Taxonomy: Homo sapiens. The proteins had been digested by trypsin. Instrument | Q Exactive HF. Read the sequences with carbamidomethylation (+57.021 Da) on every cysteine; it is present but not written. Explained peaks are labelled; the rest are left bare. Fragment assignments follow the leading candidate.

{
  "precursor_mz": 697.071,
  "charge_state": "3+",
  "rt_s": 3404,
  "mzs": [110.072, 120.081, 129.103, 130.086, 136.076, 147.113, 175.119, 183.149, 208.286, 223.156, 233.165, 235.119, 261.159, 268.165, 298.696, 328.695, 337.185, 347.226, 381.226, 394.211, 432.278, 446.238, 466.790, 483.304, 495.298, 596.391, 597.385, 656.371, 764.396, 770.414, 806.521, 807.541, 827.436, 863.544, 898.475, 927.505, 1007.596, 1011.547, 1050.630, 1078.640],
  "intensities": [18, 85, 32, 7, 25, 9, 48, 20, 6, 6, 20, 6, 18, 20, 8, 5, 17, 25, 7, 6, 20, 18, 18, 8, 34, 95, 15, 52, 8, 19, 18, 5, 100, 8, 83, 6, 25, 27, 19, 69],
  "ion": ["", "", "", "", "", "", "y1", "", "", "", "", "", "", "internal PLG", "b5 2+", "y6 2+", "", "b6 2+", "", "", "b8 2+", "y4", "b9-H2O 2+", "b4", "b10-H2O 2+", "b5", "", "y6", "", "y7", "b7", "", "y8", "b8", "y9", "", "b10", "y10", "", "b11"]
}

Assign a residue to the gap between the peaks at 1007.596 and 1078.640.
The residue matching the gap of 71.044 is alanine (A), residue mass 71.037.

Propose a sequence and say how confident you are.
RINVLPLGSGAIAGNPLGVDR, probability 0.99

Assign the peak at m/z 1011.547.
The ion y10 gives the peak at m/z 1011.547; it corresponds to the last 10 residues (IAGNPLGVDR), charge 1+.

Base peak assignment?
The peak at m/z 827.436 comes from y8, that is, the last 8 residues (GNPLGVDR), charge 1+.

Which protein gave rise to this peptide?
Argininosuccinate lyase (ASL, P04424), residues 193 to 213.